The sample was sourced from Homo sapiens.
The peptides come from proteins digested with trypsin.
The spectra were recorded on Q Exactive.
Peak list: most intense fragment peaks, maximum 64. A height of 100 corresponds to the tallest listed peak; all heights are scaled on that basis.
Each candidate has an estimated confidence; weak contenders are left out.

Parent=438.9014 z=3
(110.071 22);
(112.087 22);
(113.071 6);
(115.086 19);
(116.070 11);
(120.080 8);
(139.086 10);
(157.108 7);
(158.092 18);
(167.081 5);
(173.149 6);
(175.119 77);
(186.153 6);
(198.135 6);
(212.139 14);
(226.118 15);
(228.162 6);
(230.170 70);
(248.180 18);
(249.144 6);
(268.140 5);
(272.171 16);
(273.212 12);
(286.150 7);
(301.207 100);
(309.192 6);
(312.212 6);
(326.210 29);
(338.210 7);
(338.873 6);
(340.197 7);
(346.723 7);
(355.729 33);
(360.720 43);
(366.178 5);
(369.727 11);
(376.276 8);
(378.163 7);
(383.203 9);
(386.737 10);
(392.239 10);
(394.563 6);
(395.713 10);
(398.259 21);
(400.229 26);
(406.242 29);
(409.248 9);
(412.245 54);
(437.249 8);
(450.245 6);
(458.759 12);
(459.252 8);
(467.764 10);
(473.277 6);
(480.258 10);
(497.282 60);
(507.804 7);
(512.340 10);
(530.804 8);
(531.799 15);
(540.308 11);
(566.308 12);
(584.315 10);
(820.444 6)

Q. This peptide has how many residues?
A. Peptide length = 9 residues.

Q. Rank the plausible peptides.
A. (+229.16)-APPRS(+79.97)PPQR (0.99)

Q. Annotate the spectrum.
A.
mz,ion
175.119,y(1)
400.229,y(3)
497.282,y(4)
249.144,y(4)++
301.207,b(1)
398.259,b(2)
326.210,b(4)++
157.108,y(1)-H2O
158.092,y(1)-NH3
286.150,y(2)-NH3
383.203,y(3)-NH3
480.258,y(4)-NH3
566.308,y(5)-H3PO4
458.759,y(8)-H3PO4++
360.720,b(5)-H3PO4++
409.248,b(6)-H3PO4++
273.212,a(1)
406.242,prec-H3PO4+++
226.118,internal-PQ
112.087,imm(R-NH3)
230.170,tag ion

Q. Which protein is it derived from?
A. Isoform 3 of Na(+)/H(+) exchange regulatory cofactor NHE-RF2 (NHERF2, Q15599-3), residues 16 to 24.